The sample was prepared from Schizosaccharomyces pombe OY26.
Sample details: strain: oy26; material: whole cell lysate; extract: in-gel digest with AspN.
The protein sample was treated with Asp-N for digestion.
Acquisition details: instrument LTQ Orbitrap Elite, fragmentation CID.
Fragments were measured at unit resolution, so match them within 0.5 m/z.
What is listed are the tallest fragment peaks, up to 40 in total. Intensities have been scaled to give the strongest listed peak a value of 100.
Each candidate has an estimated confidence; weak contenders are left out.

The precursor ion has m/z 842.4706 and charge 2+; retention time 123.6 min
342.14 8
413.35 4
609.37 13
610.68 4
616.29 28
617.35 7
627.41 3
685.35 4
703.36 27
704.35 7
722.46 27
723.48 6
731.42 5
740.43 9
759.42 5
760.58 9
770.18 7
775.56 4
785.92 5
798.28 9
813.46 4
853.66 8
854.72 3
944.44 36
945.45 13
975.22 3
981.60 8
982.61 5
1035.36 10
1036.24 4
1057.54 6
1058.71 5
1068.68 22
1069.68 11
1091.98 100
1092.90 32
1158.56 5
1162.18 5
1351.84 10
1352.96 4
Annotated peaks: 342.14 [b3] | 413.35 [b4] | 609.37 [b6-H2O] | 616.29 [y6] | 617.35 [y6 M+1] | 627.41 [b6] | 685.35 [y7-H2O] | 703.36 [y7] | 704.35 [y7 M+1] | 722.46 [b7-H2O] | 723.48 [b7-H2O M+1] | 740.43 [b7] | 760.58 [b14-H2O 2+] | 798.28 [b15 2+] | 813.46 [y8-H2O] | 853.66 [b8] | 854.72 [b8 M+1] | 944.44 [y9] | 945.45 [y9 M+1] | 981.60 [b9] | 982.61 [b9 M+1] | 1057.54 [y10] | 1058.71 [y10 M+1] | 1068.68 [b10] | 1069.68 [b10 M+1] | 1158.56 [y11] | 1351.84 [b13] | 1352.96 [b13 M+1]
Matches:
- DLLALTILKSPGEWGA - almost certain
Modifications: none
Molecular formula: C78H126N18O23
Explained intensity: 62%
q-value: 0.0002